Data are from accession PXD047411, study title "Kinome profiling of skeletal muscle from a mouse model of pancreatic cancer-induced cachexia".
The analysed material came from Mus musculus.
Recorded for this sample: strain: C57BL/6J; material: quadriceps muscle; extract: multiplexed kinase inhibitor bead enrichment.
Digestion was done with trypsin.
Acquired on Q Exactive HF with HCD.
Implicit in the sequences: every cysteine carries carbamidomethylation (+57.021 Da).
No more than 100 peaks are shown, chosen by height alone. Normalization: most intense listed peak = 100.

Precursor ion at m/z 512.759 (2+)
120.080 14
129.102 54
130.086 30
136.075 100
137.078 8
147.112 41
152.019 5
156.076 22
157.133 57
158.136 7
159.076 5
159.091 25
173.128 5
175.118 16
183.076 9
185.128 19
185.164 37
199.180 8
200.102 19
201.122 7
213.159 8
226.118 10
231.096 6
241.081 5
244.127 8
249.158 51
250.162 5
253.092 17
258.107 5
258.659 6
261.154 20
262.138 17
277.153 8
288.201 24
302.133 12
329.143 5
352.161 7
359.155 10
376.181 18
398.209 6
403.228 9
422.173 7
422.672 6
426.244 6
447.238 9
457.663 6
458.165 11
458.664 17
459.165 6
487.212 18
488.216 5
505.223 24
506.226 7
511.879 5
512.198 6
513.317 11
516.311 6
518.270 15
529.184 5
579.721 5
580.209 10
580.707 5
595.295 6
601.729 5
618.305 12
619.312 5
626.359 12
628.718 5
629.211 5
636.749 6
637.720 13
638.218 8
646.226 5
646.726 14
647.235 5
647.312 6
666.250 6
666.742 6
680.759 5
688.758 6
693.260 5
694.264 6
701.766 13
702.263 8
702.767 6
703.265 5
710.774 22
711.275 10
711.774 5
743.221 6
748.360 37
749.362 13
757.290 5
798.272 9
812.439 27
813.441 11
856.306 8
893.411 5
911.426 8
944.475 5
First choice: LYTEAWNK, probability 99%
Modifications: none
Elemental formula: C48H69N11O14
Calculated mass: 1023.5025 Da
Protein match: Nebulin (Neb, A0A571BF58)
Location: 2717-2724
Organism: Mus musculus
Measured neutral mass: 1023.503 Da
Termini: one end was not made by the enzyme
Fragment ions:
mz,ion
129.102,y1-H2O
130.086,y1-NH3
136.075,imm Y
137.078,imm Y isotope
147.112,y1
159.091,imm W
244.127,y2-NH3
249.158,a2
250.162,a2 isotope
261.154,y2
277.153,b2
302.133,internal TEA
447.238,y3
518.270,y4
647.312,y5
748.360,y6
749.362,y6 isotope
893.411,y7-H2O
911.426,y7